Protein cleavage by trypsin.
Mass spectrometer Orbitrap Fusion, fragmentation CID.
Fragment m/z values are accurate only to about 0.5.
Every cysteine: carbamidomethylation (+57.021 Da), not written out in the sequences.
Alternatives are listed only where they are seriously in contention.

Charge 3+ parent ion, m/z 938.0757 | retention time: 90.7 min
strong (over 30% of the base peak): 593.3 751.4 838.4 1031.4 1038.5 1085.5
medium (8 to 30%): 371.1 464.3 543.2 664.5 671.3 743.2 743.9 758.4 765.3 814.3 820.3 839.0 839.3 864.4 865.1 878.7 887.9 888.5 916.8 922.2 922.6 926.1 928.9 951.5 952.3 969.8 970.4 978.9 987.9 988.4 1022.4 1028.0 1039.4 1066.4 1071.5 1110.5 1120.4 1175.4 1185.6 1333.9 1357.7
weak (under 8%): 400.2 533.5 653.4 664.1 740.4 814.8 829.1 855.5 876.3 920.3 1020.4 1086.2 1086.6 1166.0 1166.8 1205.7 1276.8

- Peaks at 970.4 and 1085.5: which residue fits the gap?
  gap=115.1; residue=aspartate (D); residue mass=115.0

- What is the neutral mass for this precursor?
  Take the m/z, subtract 1.00728, multiply what remains by 3, and you get 2811.205 Da.

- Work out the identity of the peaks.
  464.3,y4
593.3,y5
751.4,y7
838.4,y8
951.5,y9
1038.5,y10
1185.6,y11
1357.7,y13
765.3,y15++
864.4,y17++
922.2,y18++
1028.0,y20++
1071.5,y21++
758.4,b7
855.5,b8
970.4,b9
1085.5,b10
814.3,b16++
887.9,b17++
987.9,b19++
1031.4,b20++
1110.5,b22++
1175.4,b23++
1333.9,b26++
1020.4,y10-H2O
653.4,b6-H2O
740.4,b7-H2O
1166.0,b23-H2O++
671.3,b6 or b13++
952.3,y9 isotope
1039.4,y10 isotope

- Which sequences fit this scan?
  1. AFHVSESPDDPTGDGDFSLSSAEGM(ox)LK [99%]

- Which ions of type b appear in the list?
  b7, b8, b9, b10, b16, b17, b19, b20, b22, b23 and b26.